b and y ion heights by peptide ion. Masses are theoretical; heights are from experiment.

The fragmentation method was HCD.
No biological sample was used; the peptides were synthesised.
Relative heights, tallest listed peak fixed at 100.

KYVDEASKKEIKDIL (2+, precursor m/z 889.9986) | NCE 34
132.102 10 y1+
245.186 10 y2+
292.166 61 b2+
391.234 57 b3+
488.308 70 y4+
506.261 60 b4+
589.806 19 b10++
635.304 21 b5+
646.348 39 b11++
706.341 24 b6+
710.396 54 b12++
730.435 11 y6+
744.419 23 y13++
767.909 82 b13++
793.373 26 b7+
824.451 100 b14++
825.951 15 y14++
858.529 26 y7+
921.468 43 b8+
986.624 23 y8+
1049.563 17 b9+
1073.656 23 y9+
1178.605 33 b10+
1273.736 31 y11+
1291.689 53 b11+
1388.763 40 y12+
1487.832 22 y13+
1650.895 18 y14+

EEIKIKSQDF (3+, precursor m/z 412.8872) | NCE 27
166.086 100 y1+
259.092 10 b2+
281.113 12 y2+
372.177 1 b3+
433.243 7 y7++
478.774 2 b8++
489.785 6 y8++
536.288 22 b9++
554.306 4 y9++
613.356 3 b5+
624.299 5 y5+
737.383 4 y6+
741.451 1 b6+
828.483 1 b7+
865.478 1 y7+

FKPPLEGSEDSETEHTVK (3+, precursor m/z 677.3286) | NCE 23
147.113 1 y1+
276.171 24 b2+
357.693 1 y6++
373.223 1 b3+
465.730 1 y8++
484.288 1 y4+
523.243 1 y9++
613.330 1 y5+
658.804 1 b12++
659.792 1 y12++
714.378 1 y6+
829.381 4 y15++
843.421 1 y7+
877.908 100 y16++
942.437 1 b17++
1045.480 1 y9+
1100.526 1 b10+

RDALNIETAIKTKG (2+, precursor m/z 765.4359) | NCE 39
204.134 52 y2+
272.135 26 b2+
305.182 41 y3+
343.172 12 b3+
433.277 28 y4+
456.257 23 b4+
570.299 82 b5+
683.383 43 b6+
812.426 54 b7+
913.474 34 b8+
984.511 100 b9+
1097.595 49 b10+
1225.690 37 b11+

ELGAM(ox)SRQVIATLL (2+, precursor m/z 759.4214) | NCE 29
132.102 8 y1+
243.134 25 b2+
245.186 88 y2+
300.155 9 b3+
346.234 18 y3+
371.193 6 b4+
417.271 10 y4+
445.213 26 b8++
494.748 100 b9++
518.228 3 b5+
530.355 4 y5+
551.290 75 b10++
586.808 45 b11++
637.332 35 b12++
693.874 2 b13++
761.361 5 b7+
889.420 12 b8+
913.583 2 y8+
988.488 57 b9+
1000.615 6 y9+
1101.572 54 b10+
1147.650 6 y10+
1172.609 50 b11+
1218.688 1 y11+
1273.657 40 b12+
1275.709 7 y12+
1386.741 4 b13+

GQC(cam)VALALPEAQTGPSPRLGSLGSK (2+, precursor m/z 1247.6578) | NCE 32
186.087 13 b2+
291.166 6 y3+
346.118 48 b3+
404.250 4 y4+
445.186 15 b4+
491.282 3 y5+
516.224 31 b5+
548.304 5 y6+
629.308 28 b6+
661.388 4 y7+
700.345 59 b7+
813.429 27 b8+
841.447 18 y17++
897.989 11 y18++
914.542 12 y9+
933.508 5 y19++
990.050 4 y20++
1025.568 4 y21++
1098.627 9 y11+
1110.561 2 b11+
1155.648 31 y12+
1256.696 17 y13+
1384.754 9 y14+
1455.791 12 y15+
1584.834 3 y16+
1681.887 100 y17+
1794.971 18 y18+
1866.008 11 y19+